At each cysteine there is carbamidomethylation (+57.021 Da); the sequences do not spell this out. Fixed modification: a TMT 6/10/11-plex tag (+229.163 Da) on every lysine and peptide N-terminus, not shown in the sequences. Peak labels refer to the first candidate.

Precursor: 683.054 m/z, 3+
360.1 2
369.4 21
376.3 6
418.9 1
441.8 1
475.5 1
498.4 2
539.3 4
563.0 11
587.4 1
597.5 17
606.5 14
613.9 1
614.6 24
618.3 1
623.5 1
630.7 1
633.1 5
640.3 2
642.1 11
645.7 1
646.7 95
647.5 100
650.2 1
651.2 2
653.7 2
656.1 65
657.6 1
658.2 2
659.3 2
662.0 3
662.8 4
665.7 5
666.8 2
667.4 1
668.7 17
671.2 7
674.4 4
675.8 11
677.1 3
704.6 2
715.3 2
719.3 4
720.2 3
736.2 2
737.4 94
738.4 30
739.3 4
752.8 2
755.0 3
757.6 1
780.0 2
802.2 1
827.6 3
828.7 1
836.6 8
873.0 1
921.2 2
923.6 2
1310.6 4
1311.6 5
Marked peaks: 369.4 [y4 2+], 376.3 [y1], 539.3 [y2], 563.0 [b8 2+], 597.5 [b9-H2O 2+], 606.5 [b9 2+], 640.3 [y3], 646.7 [b10-H2O 2+], 656.1 [b10 2+], 719.3 [y4-H2O], 737.4 [y4], 738.4 [y4 isotope], 755.0 [b12 2+], 827.6 [b13-H2O 2+], 836.6 [b13 2+ or y5], 1310.6 [b10]
First choice: HSSLIDIESVPTYK - 0.99
PTMs: only the fixed ones | Chemical formula: C87[13C]8H153N19[15N]2O28 | Explained intensity: 60% | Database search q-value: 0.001 | From protein: RAS guanyl-releasing protein 2 (Rasgrp2, Q9QUG9) | Protein's organism: Mus musculus | Neutral mass: 2046.140 Da | Order not fixed by the main ion series: H1-E8

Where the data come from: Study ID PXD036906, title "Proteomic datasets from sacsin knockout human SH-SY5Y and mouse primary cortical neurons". The specimen is from Mus musculus. For digestion, trypsin was used. Peptide fragmentation: CID. Fragments were measured at unit resolution, so match them within 0.5 m/z.